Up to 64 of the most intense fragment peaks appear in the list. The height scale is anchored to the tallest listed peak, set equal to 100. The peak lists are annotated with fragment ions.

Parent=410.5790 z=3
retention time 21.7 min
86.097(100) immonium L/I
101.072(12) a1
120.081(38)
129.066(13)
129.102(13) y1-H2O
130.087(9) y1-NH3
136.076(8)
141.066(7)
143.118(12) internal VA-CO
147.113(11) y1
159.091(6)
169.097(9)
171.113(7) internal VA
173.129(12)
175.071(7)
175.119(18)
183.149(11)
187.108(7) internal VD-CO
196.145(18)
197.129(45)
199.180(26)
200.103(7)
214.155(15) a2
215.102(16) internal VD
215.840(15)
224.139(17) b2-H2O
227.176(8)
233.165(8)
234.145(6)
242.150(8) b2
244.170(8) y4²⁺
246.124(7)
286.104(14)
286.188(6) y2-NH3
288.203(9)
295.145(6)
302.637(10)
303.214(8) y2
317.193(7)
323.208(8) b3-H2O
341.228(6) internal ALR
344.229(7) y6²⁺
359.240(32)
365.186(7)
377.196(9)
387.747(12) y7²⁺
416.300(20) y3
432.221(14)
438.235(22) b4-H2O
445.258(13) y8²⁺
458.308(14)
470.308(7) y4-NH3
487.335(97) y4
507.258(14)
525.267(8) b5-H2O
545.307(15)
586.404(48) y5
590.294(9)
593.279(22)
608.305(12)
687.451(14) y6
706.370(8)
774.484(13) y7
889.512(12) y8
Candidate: QLVDSTVALRK (prob. 0.99)
Mods: none; Calculated monoisotopic mass: 1228.7139 Da; Explained intensity: 53%; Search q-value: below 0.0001; From protein: Thyroid hormone receptor interactor 10 (EmuJ_000125900, A0A087VYS2); Location: 247-257; Protein's organism: Echinococcus multilocularis; Order not shown by the fragments: Q1-L2

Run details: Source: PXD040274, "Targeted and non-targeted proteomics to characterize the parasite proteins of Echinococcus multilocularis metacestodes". Source species: Echinococcus multilocularis. Conditions of this sample: material: metacestode vesicle tissue; method: nanoLC C18, Q Exactive, data-dependent label-free. Peptides were generated by digestion with trypsin. The fragmentation method was HCD.